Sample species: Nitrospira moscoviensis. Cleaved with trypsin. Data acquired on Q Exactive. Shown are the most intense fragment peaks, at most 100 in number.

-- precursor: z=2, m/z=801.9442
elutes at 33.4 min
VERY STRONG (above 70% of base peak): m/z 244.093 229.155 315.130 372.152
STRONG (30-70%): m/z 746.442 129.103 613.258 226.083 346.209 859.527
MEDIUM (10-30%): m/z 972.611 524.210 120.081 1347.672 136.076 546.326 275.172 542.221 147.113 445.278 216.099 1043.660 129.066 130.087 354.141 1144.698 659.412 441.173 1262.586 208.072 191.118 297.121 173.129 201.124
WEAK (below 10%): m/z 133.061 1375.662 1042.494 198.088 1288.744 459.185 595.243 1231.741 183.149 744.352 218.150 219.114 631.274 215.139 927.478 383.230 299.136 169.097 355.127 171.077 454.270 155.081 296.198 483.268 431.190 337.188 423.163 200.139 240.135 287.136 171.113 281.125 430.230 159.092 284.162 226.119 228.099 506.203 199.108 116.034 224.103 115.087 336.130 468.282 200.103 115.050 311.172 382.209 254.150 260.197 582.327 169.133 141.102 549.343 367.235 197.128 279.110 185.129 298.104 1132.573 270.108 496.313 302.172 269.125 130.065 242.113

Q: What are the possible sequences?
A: (+27.99)-SQAGSTALISLTVAGAK (probable)

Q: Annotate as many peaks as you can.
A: y1 147.11, y2 218.15, y3 275.17, y4 346.21, y5 445.28, y6 546.33, y7 659.41, y8 746.44, y9 859.53, y10 972.61, y12 1144.70, y14 1288.74, b1 116.03, b2 244.09, b3 315.13, b4 372.15, b5 459.19, b7 631.27, b8 744.35, y1-18 129.10, y1-17 130.09, y2-18 200.14, y2-17 201.12, b2-18 226.08, b3-18 297.12, b3-17 298.10, b4-18 354.14, b4-17 355.13, b5-18 441.17, b6-18 542.22, b7-18 613.26, a2 216.10, a3 287.14, a5 431.19, int AG 129.07, int VA 171.11, int AL 185.13, int LT-18 197.13, int QA 200.10, int LT 215.14, int SLT-18 284.16, int SLT 302.17